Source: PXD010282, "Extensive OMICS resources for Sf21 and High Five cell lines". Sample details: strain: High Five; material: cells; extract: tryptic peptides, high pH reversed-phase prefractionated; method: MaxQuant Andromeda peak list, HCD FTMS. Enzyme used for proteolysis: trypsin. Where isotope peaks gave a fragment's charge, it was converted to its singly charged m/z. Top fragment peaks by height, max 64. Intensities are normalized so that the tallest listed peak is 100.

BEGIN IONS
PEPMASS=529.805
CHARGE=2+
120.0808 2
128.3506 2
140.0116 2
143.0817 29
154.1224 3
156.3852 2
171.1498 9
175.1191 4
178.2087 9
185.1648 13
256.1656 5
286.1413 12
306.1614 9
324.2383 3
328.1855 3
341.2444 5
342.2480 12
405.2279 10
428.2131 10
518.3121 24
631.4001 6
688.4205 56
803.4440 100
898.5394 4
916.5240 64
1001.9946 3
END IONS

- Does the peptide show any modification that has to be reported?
  Yes, the peptide is modified: carbamylation on the N-terminus.

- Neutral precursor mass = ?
  Taking the proton mass 1.00728 off the m/z and then multiplying by 2 gives 1057.595 Da.

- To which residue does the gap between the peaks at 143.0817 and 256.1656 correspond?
  The distance between the peaks is 113.0839, which fits the residue mass of leucine or isoleucine (L/I), 113.0841.

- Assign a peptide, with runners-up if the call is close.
  - (carb)-VIDGLLVMR - strong

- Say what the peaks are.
  143.0817 (b1); 175.1191 (y1); 256.1656 (b2); 286.1413 (int IDG); 306.1614 (y2); 405.2279 (y3); 428.2131 (b4); 518.3121 (y4); 631.4001 (y5); 688.4205 (y6); 803.4440 (y7); 916.5240 (y8)

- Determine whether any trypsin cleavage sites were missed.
  No missed cleavages.

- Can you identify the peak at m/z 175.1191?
  m/z: 175.1191 | Ion: y1 | Description: the last residue (R), charge 1+

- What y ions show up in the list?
  y1, y2, y3, y4, y5, y6, y7 and y8.

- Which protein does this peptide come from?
  Peptidyl-prolyl cis-trans isomerase (LOC126912208, A0A2H1WPA7, Spodoptera frugiperda), residues 151 to 159 (shared; other genes: 1).